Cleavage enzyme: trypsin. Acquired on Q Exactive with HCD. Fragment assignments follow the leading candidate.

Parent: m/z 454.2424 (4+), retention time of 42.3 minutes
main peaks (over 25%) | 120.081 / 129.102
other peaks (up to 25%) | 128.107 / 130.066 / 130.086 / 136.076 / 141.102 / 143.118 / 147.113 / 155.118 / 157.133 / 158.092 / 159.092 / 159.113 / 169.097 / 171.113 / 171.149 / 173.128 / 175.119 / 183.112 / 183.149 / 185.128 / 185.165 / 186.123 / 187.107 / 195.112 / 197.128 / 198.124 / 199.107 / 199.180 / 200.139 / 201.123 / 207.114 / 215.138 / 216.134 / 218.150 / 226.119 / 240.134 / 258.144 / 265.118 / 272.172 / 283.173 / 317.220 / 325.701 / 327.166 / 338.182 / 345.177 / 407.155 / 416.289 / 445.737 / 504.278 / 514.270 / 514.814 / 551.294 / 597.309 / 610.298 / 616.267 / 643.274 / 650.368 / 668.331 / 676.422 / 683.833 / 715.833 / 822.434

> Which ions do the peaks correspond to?
147.113 [y1+]; 218.150 [y2+]; 317.220 [y3+]; 159.113 [y3++]; 416.289 [y4+]; 822.434 [y7+]; 201.123 [b2+]; 129.102 [y1-H2O+]; 130.086 [y1-NH3+]; 200.139 [y2-H2O+]; 183.112 [b2-H2O+]; 173.128 [a2+]; 327.166 [int(SKE-H2O)]; 345.177 [int(SKE)]; 407.155 [int(YQD)]; 136.076 [immonium Y]; 159.092 [immonium W]

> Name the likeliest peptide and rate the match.
ISKEYGWKYQDVVAK
Reliability: confident, 99%